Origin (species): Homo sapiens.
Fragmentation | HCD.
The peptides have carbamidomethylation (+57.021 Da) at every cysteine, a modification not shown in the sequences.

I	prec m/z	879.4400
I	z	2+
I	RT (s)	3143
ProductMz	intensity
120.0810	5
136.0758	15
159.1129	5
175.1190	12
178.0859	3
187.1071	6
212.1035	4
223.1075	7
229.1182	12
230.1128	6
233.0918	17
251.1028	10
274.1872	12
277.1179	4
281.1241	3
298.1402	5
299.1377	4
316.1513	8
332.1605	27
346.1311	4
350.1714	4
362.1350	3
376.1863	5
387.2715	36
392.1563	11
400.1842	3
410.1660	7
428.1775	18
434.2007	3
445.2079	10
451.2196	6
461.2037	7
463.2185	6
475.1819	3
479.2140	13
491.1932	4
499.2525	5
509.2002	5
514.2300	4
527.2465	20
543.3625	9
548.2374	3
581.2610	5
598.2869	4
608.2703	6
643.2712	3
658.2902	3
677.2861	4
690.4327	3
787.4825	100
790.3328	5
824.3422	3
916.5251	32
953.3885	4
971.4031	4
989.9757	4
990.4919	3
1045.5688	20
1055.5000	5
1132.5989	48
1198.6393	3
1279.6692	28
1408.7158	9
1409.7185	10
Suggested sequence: YSVEFSEEPFGVIVR
Match confidence: 99%
Next best: none in contention
Modifications: none
Chemical formula: C82H120N18O25
Monoisotopic mass: 1756.8672 Da
Error: -1.0 ppm
Share of listed intensity explained: 76%
Protein's organism: Homo sapiens
Stretches of unproven order: Y1-S2, G11-V12
Matched peaks: 120.0810 = Imm-F, 136.0758 = Imm-Y, 159.1129 = int(SV-CO), 175.1190 = y1, 187.1071 = int(SV), 223.1075 = a2, 229.1182 = int(VE), 233.0918 = b2-H2O, 251.1028 = b2, 274.1872 = y2, 277.1179 = int(EF), 298.1402 = int(SVE-H2O), 316.1513 = int(SVE), 332.1605 = b3-H2O, 350.1714 = b3, 376.1863 = int(VEF), 387.2715 = y3, 451.2196 = a4, 461.2037 = b4-H2O, 463.2185 = int(SVEF), 479.2140 = b4, 543.3625 = y5, 608.2703 = b5-H2O, 690.4327 = y6, 787.4825 = y7, 824.3422 = b7-H2O, 916.5251 = y8, 953.3885 = b8-H2O, 971.4031 = b8, 1045.5688 = y9, 1132.5989 = y10, 1279.6692 = y11, 1408.7158 = y12, 1409.7185 = y12 iso1